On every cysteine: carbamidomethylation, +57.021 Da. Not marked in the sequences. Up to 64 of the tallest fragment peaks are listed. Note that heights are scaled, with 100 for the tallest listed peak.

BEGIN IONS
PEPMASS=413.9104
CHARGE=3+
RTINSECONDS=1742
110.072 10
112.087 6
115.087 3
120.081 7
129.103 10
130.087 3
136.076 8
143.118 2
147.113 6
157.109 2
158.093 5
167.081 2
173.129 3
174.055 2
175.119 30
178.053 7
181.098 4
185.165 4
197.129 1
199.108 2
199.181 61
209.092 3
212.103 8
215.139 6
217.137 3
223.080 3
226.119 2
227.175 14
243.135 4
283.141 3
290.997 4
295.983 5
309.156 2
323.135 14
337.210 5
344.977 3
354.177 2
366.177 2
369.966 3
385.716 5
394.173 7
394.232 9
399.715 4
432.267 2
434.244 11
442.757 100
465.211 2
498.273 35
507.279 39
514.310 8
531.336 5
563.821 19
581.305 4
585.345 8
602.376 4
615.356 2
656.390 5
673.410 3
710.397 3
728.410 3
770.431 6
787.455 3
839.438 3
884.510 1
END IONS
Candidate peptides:
* LIEPNAAVTRR (prob. 99%)
Modified residues: none
Elemental formula: C53H94N18O16
Precursor mass error: -0.1 ppm
Intensity explained: 73%
Backbone bonds with an ion: 9 of 10
Organism: Homo sapiens
Precursor neutral mass: 1238.709 Da
Stretches of unproven order: T9-R10
Labelled peaks: [(112.087, "immonium R-NH3"), (157.109, "y1-H2O"), (158.093, "y1-NH3"), (175.119, "y1"), (199.181, "a2"), (212.103, "int PN"), (215.139, "int IE-CO"), (227.175, "b2"), (243.135, "int IE"), (283.141, "int PNA"), (337.210, "y6(2+)"), (354.177, "int PNAA"), (385.716, "y7-NH3(2+)"), (394.232, "y7(2+)"), (432.267, "y3"), (434.244, "y8-NH3(2+)"), (442.757, "y8(2+)"), (498.273, "y9-H2O(2+)"), (507.279, "y9(2+)"), (514.310, "y4-NH3"), (531.336, "y4"), (563.821, "y10(2+)"), (585.345, "y5-NH3"), (602.376, "y5"), (656.390, "y6-NH3"), (673.410, "y6"), (770.431, "y7-NH3"), (787.455, "y7"), (884.510, "y8")]

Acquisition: Sample: Homo sapiens. Recorded for this sample: material: liver tissue; method: LC-MS/MS, Q Exactive HF. The sample was digested using trypsin. Fragmentation: HCD.